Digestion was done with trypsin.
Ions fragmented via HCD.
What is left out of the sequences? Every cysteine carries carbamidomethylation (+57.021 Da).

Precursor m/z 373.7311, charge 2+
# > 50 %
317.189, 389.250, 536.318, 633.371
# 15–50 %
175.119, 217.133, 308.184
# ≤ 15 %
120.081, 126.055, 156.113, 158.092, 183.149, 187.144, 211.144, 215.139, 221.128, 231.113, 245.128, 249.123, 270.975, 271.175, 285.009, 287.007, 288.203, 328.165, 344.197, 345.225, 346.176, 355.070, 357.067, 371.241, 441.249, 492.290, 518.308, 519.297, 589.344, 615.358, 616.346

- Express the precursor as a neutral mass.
  Using (m/z − 1.00728) × 2, the mass is 745.448 Da.

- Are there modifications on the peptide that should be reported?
  No modification to report.

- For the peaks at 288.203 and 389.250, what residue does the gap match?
  Spacing 101.047 -> threonine (T), residue mass 101.048.

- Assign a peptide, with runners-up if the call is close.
  IPFTLR
Posterior probability: 98%

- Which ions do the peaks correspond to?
  - y4, 536.318
- y5 2+, 317.189
- y5, 633.371
- y3, 389.250
- internal PF-CO, 217.133
- y1, 175.119
- y5-H2O 2+, 308.184
- internal PF, 245.128
- y4-H2O, 518.308
- a2, 183.149
- y2, 288.203
- internal PFT, 346.176
- F immonium, 120.081
- b2, 211.144
- y5-NH3, 616.346
- y2-NH3, 271.175
- internal TL-CO, 187.144
- y1-NH3, 158.092
- internal TL, 215.139
- internal FT, 249.123
- internal PFT-H2O, 328.165
- y5-H2O, 615.358
- internal FT-H2O, 231.113
- b4-H2O, 441.249
- y3-H2O, 371.241
- internal FT-CO, 221.128

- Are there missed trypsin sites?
  No.

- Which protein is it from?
  Intron Large complex component GCFC2 (GCFC2, P16383), residues 189 to 194 (not unique: other genes encoding it, 2).

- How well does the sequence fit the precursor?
  Error in ppm: -1.4 (calculated m/z 373.7316).

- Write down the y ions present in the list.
  y1, y2, y3, y4 and y5.